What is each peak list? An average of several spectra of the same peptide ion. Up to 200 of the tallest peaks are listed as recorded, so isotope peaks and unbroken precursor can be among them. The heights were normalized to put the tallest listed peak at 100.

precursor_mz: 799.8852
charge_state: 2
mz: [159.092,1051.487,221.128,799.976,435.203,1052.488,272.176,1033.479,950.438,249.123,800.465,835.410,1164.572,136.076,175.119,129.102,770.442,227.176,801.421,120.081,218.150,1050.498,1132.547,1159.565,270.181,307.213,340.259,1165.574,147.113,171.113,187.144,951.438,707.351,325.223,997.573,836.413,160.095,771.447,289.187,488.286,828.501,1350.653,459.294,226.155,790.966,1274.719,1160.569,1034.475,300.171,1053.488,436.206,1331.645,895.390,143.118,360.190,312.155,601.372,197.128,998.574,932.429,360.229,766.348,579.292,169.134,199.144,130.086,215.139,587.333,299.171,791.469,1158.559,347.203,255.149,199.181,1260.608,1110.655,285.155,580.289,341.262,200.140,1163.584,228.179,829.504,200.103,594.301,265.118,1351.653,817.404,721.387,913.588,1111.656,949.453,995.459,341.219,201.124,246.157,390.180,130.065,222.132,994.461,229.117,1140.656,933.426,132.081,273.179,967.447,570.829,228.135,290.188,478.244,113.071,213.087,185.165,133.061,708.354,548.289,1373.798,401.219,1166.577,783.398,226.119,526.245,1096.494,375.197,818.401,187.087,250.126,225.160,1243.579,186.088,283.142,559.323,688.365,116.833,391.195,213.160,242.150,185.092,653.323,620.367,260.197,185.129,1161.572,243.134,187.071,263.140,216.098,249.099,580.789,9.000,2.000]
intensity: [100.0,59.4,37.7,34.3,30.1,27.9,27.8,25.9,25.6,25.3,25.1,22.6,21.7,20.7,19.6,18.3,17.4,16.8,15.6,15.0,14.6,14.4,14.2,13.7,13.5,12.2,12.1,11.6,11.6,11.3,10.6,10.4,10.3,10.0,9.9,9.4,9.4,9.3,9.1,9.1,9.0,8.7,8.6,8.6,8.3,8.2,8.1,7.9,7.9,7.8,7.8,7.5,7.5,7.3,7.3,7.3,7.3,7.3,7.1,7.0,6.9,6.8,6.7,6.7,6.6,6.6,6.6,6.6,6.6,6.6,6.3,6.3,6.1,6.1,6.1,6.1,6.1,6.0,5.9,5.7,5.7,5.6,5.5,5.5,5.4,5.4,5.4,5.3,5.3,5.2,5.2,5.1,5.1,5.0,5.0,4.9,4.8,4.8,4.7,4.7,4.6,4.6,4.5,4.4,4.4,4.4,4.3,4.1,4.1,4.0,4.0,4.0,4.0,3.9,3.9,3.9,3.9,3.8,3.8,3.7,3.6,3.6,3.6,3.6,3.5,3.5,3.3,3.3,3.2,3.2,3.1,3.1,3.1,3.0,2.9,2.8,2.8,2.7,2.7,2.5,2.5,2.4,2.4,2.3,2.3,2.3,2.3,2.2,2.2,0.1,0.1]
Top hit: TFWITN[+0.9840]QQTMTAR [firm, 99%]
Formula: C70H107N19O22S; Intensity explained: 46%; Source protein: Phosphoethanolamine transferase EptC (eptC, P0CB39); Protein positions: 324-336
Peak annotations: 120.081 [immonium F], 159.092 [immonium W], 160.095 [immonium W isotope], 175.119 [y1], 187.144 [internal IT-CO], 197.128 [internal IT-H2O], 215.139 [internal IT], 221.128 [a2], 222.132 [a2 isotope], 246.157 [y2], 249.123 [b2], 250.126 [b2 isotope], 272.176 [internal WI-CO], 273.179 [internal WI-CO isotope], 300.171 [internal WI], 347.203 [y3], 401.219 [internal WIT], 435.203 [b3], 436.206 [b3 isotope], 478.244 [y4], 526.245 [y9++], 548.289 [b4], 579.292 [y5], 707.351 [y6], 708.354 [y6 isotope], 817.404 [y7-H2O], 818.401 [y7-H2O isotope], 835.410 [y7], 836.413 [y7 isotope], 932.429 [y8-H2O], 933.426 [y8-H2O isotope], 950.438 [y8], 951.438 [y8 isotope], 1033.479 [y9-H2O], 1034.475 [y9-H2O isotope], 1051.487 [y9], 1052.488 [y9 isotope], 1053.488 [y9 2nd isotope], 1164.572 [y10], 1165.574 [y10 isotope], 1166.577 [y10 2nd isotope], 1350.653 [y11], 1351.653 [y11 isotope]

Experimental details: Taxon: Escherichia coli. Fragmentation | HCD.